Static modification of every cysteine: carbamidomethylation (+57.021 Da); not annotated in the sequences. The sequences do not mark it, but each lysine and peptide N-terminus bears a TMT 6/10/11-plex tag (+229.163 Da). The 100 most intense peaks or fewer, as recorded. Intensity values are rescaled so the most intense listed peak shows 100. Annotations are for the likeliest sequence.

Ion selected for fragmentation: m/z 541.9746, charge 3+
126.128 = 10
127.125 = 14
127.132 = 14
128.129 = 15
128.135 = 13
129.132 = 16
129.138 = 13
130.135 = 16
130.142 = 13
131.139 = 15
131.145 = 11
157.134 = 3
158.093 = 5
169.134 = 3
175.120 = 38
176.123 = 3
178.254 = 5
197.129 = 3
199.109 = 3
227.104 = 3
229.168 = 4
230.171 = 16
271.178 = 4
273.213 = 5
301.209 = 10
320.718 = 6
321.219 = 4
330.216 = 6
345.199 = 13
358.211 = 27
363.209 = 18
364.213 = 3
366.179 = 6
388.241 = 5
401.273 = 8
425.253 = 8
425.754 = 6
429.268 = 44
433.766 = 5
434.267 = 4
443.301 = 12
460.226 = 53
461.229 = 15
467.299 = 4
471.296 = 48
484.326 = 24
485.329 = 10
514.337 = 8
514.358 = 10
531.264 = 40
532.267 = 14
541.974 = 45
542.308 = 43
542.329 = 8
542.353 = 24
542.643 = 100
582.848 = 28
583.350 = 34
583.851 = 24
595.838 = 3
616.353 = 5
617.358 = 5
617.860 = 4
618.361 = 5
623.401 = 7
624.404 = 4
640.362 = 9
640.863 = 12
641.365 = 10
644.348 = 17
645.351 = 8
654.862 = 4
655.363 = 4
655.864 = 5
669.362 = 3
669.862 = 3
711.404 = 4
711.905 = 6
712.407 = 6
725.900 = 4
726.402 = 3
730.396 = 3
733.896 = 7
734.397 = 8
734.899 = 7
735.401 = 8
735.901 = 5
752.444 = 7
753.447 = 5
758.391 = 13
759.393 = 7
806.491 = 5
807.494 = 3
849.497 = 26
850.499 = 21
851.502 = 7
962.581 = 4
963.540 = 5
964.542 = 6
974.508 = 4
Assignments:
* 460.226 = b(2)
* 541.974 = prec+++
* 542.308 = prec+++ 13C
* 531.264 = b(3)
* 175.120 = y(1)
* 583.350 = y(10)++ 13C
* 582.848 = y(10)++
* 849.497 = y(7)-NH3
* 484.326 = y(4)
* 583.851 = y(10)++ 13C2
* 850.499 = y(7)-NH3 13C
* 644.348 = b(4)
* 129.132 = tag reporter
* 230.171 = whole tag
* 130.135 = tag reporter
* 131.139 = tag reporter
* 128.129 = tag reporter
* 461.229 = b(2) 13C
* 127.132 = tag reporter
* 127.125 = tag reporter
* 532.267 = b(3) 13C
* 128.135 = tag reporter
* 345.199 = b(1)
* 758.391 = b(5)
* 130.142 = tag reporter
* 129.138 = tag reporter
* 640.863 = y(11)++ 13C
* 131.145 = tag reporter
* 641.365 = y(11)++ 13C2
* 126.128 = tag reporter
* 485.329 = y(4) 13C
* 640.362 = y(11)++
* 645.351 = b(4) 13C
* 425.253 = y(7)-NH3++
* 759.393 = b(5) 13C
* 851.502 = y(7)-NH3 13C2
* 623.401 = y(5)-NH3
* 752.444 = y(6)-NH3
* 425.754 = y(7)-NH3++ 13C
* 320.718 = y(5)++
* 964.542 = y(8)-NH3 13C
* 753.447 = y(6)-NH3 13C
* 433.766 = y(7)++
* 963.540 = y(8)-NH3
* 616.353 = a(4)
* 158.093 = y(1)-NH3
* 624.404 = y(5)-NH3 13C
* 467.299 = y(4)-NH3
* 271.178 = y(2)-NH3
* 434.267 = y(7)++ 13C
* 321.219 = y(5)++ 13C
* 227.104 = internal-PE
* 176.123 = y(1) 13C
* 199.109 = internal-PE-CO
* 730.396 = a(5)
* 169.134 = internal-PV-CO
* 197.129 = internal-PV
Candidate: DN[+0.9840]ALNPERPVLR (prob. 99%)
Mods: deamidation on N2
Molecular formula: C67[13C]4H119N20[15N]O22
Monoisotopic mass: 1622.8943 Da
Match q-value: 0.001
Source protein: Pyruvate:ferredoxin oxidoreductase (Dhaf_0054, B8FY18)
Protein positions: 204-215
Precursor neutral mass: 1622.902 Da

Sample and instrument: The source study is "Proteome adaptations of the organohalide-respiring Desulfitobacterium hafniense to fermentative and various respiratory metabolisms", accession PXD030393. Derived from Desulfitobacterium hafniense DCB-2. The sample: strain: DCB-2; material: cells; extract: OFF-Gel peptide fraction; fraction: 01. For digestion, trypsin was used. Fragmentation was carried out by HCD, with Orbitrap Fusion Lumos as the instrument.